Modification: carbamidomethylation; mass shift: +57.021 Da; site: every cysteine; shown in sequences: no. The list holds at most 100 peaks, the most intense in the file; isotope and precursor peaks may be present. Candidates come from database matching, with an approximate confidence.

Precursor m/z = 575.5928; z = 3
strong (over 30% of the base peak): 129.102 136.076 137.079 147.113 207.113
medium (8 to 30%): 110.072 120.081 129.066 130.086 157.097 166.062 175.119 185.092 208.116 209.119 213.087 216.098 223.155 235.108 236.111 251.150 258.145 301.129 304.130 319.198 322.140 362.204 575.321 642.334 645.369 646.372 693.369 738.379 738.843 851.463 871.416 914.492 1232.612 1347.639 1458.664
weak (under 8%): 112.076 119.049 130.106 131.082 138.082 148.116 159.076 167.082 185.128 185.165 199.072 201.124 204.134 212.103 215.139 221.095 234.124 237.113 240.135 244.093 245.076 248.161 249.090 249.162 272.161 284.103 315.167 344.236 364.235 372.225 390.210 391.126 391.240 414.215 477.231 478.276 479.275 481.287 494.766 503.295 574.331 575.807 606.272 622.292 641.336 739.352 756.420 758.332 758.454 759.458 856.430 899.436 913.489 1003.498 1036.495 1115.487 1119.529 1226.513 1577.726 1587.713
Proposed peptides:
  M(ox)TEDLDRELEDSQK, firm
PTMs: oxidation on M1 | Monoisotopic mass: 1723.7571 Da | Cleavages seen: 9 of 13 | Protein match: SFRICE_020470 (LOC118262469, A0A2H1W7U5) | Protein positions: 28-41 | Species: Spodoptera frugiperda | Observed mass: 1723.757 Da
Peak labels:
* 129.102 = y1-H2O
* 130.086 = y1-NH3
* 130.106 = y1-H2O iso1
* 147.113 = y1
* 148.116 = y1 iso1
* 185.092 = b2-CH4SO
* 221.095 = a2
* 249.090 = b2
* 258.145 = y2-NH3
* 362.204 = y3
* 477.231 = y4
* 606.272 = y5
* 738.843 = y12^2+
* 1119.529 = y9
* 1232.612 = y10
* 1347.639 = y11
* 1458.664 = y12-H2O
* 1577.726 = y13

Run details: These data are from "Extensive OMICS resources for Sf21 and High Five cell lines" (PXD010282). The study's record names Spodoptera frugiperda and Trichoplusia ni. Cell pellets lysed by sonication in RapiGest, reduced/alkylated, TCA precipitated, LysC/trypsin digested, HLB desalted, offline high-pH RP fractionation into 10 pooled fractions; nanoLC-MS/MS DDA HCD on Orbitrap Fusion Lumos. Experimental condition: strain: Sf21; material: cells; extract: tryptic peptides, high pH reversed-phase prefractionated; method: MaxQuant Andromeda peak list, HCD FTMS. Proteins were subjected to digestion with trypsin. Fragment m/z values are singly charged equivalents where a charge could be assigned, and as recorded otherwise.